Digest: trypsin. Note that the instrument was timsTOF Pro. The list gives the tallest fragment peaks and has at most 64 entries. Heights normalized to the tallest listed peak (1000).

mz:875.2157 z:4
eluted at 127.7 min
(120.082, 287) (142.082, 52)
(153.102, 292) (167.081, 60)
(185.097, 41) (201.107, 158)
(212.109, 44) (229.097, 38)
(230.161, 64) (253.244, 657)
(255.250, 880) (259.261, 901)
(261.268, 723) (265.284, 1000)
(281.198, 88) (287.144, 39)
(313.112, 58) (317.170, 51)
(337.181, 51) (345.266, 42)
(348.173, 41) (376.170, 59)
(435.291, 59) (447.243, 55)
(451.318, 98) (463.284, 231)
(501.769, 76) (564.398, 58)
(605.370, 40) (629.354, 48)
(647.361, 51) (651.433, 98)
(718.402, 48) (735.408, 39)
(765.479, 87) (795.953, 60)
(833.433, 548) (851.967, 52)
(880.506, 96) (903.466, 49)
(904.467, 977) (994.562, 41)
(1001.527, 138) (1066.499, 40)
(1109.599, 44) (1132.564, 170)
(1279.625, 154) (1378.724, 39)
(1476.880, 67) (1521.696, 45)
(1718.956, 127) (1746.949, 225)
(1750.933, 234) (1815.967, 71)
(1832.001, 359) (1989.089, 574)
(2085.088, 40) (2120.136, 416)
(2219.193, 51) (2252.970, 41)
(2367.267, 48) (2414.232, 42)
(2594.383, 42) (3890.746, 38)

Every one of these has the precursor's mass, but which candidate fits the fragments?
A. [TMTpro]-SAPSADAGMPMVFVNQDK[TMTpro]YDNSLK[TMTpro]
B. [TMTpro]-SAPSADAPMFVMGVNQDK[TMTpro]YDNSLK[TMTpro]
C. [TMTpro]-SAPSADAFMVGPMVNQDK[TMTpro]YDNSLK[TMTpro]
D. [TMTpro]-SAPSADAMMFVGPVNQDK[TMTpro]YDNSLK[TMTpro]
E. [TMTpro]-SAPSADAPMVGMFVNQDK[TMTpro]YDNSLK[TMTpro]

[TMTpro]-SAPSADAPMFVMGVNQDK[TMTpro]YDNSLK[TMTpro] (B).

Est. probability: 99%
What each peak is: 451.318 = y1; 564.398 = y2; 651.433 = y3; 765.479 = y4; 880.506 = y5; 795.953 = y8^2+; 1718.956 = y9; 1989.089 = y12; 2120.136 = y13; 2219.193 = y14; 2594.383 = y17; 463.284 = b2; 647.361 = b4; 718.402 = b5; 833.433 = b6; 904.467 = b7; 1001.527 = b8; 1132.564 = b9; 1279.625 = b10; 1815.967 = y10-NH3; 629.354 = b4-H2O; 435.291 = a2; 376.170 = int. PMF; 120.082 = F immonium